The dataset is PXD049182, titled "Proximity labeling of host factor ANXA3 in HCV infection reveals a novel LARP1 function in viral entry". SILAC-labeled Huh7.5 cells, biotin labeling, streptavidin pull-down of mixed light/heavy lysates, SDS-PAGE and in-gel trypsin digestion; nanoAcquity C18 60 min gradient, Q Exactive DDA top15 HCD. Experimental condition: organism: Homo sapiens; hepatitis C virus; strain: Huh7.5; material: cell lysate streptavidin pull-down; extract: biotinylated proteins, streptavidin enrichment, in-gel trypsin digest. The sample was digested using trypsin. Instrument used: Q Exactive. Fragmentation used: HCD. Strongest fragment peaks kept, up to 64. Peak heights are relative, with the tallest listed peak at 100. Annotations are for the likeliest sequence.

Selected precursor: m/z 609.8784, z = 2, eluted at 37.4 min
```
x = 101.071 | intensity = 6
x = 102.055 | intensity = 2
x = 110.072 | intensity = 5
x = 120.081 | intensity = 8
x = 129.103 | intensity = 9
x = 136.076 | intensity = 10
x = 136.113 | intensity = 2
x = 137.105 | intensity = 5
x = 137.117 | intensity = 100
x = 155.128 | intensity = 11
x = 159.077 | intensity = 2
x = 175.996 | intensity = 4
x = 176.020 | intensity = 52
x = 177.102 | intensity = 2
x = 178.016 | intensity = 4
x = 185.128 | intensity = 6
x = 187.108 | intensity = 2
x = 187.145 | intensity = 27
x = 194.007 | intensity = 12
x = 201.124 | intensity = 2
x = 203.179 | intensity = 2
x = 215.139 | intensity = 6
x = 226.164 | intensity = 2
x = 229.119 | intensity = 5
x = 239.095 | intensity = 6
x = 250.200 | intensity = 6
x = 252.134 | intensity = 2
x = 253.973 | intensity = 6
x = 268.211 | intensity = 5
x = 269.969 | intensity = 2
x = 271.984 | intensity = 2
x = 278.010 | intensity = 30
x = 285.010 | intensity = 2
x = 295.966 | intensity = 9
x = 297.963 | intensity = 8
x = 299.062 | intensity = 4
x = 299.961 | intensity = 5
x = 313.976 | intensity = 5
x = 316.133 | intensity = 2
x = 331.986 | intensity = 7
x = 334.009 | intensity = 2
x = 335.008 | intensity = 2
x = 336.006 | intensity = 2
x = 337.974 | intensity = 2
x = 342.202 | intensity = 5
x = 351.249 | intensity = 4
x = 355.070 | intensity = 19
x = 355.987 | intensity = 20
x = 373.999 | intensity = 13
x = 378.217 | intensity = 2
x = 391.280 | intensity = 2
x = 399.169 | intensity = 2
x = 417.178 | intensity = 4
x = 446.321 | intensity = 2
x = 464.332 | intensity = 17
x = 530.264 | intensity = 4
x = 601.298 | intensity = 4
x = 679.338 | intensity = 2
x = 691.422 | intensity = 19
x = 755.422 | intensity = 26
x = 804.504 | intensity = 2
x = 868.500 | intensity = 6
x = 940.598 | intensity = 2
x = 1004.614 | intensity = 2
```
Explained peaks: 155.128 is y1 | 226.164 is y2 | 755.422 is y7 | 378.217 is y7²⁺ | 868.500 is y8 | 1004.614 is y9 | 215.139 is b2 | 351.249 is b3 | 464.332 is b4 | 137.117 is y1-H2O | 691.422 is y7-CH4SO | 804.504 is y8-CH4SO | 446.321 is b4-H2O | 187.145 is a2
Putative peptide: TLK(+8)IPAM(ox)TIAK(+8) (prob. 99%)
PTMs: a heavy SILAC label on K3, oxidation on M7 and a heavy SILAC label on K11 | Calculated mass: 1217.7388 Da | Matched intensity: 41% | Backbone bonds with an ion: 5 of 10 | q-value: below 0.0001 | Precursor neutral mass: 1217.742 Da